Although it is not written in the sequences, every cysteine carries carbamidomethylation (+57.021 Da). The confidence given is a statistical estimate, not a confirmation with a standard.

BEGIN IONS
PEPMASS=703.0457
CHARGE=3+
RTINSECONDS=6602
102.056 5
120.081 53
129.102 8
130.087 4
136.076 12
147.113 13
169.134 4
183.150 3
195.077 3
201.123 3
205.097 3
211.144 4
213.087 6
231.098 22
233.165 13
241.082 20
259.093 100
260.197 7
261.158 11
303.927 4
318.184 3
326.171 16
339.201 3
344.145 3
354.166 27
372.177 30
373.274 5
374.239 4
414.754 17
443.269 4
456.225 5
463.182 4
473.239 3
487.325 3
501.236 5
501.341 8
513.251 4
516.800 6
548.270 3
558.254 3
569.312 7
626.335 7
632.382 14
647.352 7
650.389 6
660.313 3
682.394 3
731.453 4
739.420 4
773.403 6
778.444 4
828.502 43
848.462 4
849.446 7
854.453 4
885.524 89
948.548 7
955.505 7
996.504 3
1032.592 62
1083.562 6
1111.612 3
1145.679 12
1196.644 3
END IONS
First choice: VKYEETVFYGLQYILNK
ID confidence: near certain
Modified residues: none
Molecular formula: C101H151N21O28
Calculated monoisotopic mass: 2106.1037 Da
Mass error: +5.5 ppm
Intensity explained: 19%
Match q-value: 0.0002
Source protein: Nicotinamide phosphoribosyltransferase (Nampt, Q99KQ4)
Protein positions: 52-68
Taxon: Mus musculus
Observed mass: 2106.115 Da
Annotation: 102.06 immonium E | 120.08 immonium F | 129.10 y1-H2O | 130.09 y1-NH3 | 136.08 immonium Y | 147.11 y1 | 211.14 b2-NH3 | 261.16 y2 | 374.24 y3 | 487.33 y4 | 650.39 y5 | 778.44 y6 | 849.45 b7 | 948.55 y8 | 996.50 b8 | 1111.61 y9
Likely interfering peptide: EEIFGPVMQILK, 2+, precursor 702.38. Ions: 259.09 b2 | 260.20 y2 | 372.18 b3 | 501.34 y4 | 632.38 y5 | 731.45 y6 | 828.50 y7 | 885.52 y8 | 1032.59 y9 | 1145.68 y10

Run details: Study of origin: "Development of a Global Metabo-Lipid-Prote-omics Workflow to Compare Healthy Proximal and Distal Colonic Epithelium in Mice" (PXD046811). Taxon: Mus musculus. The proteins were cleaved with trypsin. The spectra come from Q Exactive HF-X, and fragmentation was by HCD.